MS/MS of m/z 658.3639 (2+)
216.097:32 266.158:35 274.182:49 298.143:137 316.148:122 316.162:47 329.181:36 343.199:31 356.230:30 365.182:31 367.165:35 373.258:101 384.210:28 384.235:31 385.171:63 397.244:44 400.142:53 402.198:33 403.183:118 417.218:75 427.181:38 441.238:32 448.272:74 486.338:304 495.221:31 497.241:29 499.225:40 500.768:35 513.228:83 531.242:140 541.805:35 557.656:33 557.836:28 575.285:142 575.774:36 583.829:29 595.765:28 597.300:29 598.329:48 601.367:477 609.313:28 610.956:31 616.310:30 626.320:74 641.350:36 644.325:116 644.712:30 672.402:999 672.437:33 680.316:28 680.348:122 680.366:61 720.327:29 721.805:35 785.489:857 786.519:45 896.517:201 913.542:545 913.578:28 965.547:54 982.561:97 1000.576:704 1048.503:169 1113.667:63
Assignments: 216.097: internal SQ, 298.143: b3-H2O, 316.148: b3, 329.181: internal LSQ, 356.230: y3-NH3, 373.258: y3, 384.235: y7-H2O²⁺, 385.171: b4-H2O, 403.183: b4, 448.272: y8-H2O²⁺, 486.338: y4, 513.228: b5-H2O, 531.242: b5, 601.367: y5, 626.320: b6-H2O, 644.325: b6, 672.402: y6, 785.489: y7, 896.517: y8-NH3, 913.542: y8, 982.561: y9-H2O, 1000.576: y9, 1113.667: y10
Putative IDs:
* DSLSQLADLVVR (confidence 99%)
Modified residues: none
Chemical formula: C56H98N16O20
Calculated monoisotopic mass: 1314.7143 Da
Error: -0.8 ppm
Explained intensity: 75%
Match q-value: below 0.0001
Order not shown by the fragments: D1-S2, V10-R12

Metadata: Biological source: Adineta vaga. The sample was digested using trypsin. Spectrometer: timsTOF Pro.